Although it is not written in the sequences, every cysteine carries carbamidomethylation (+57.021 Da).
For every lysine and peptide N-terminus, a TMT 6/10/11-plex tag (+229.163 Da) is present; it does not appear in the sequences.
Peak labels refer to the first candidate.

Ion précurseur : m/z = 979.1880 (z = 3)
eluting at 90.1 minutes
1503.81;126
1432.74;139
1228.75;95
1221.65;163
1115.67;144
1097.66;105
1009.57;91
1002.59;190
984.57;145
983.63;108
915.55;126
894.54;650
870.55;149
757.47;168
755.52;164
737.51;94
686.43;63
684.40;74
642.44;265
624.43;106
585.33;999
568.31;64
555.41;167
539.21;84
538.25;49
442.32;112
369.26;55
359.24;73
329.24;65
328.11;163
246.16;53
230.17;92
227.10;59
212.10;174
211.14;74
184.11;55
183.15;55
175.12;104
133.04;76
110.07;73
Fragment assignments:
175.12 y(1)+
246.16 y(2)+
359.24 y(3)+
585.33 y(5)+
684.40 y(6)+
894.54 y(8)+
1009.57 y(9)+
1221.65 y(11)+
1432.74 y(13)+
329.24 b(1)+
442.32 b(2)+
555.41 b(3)+
642.44 b(4)+
755.52 b(5)+
915.55 b(6)+
1002.59 b(7)+
1115.67 b(8)+
1228.75 b(9)+
1503.81 b(11)+
568.31 y(5)-NH3+
624.43 b(4)-H2O+
737.51 b(5)-H2O+
984.57 b(7)-H2O+
1097.66 b(8)-H2O+
183.15 int PL-CO
184.11 int PN-CO
211.14 int PL
212.10 int PN
227.10 int PE
328.11 int PDD
538.25 int PDDPL
539.21 int PNPDD
133.04 Imm-C(cam)
230.17 tag ion
Top candidate: VLLSICSLLCDPNPDDPLVPEIAR
Conf.: 0.99
Alternative assignments: none in contention
PTMs: only the fixed ones
Molecular formula: C126[13C]4H216N31[15N]O40S2
Monoisotopic mass: 2934.5398 Da
Matched intensity: 89%
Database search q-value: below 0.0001
Precursor neutral mass: 2934.542 Da
Stretches of unproven order: C10-D11, P12-N13, P14-D15, P17-L18, P20-E21

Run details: The biological source of the sample is Mus musculus. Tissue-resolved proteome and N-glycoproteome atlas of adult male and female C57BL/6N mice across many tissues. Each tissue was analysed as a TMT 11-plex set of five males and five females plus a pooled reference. Proteins were proteolysed with trypsin. MS2 spectra: HCD, acquired on Orbitrap Exploris 240.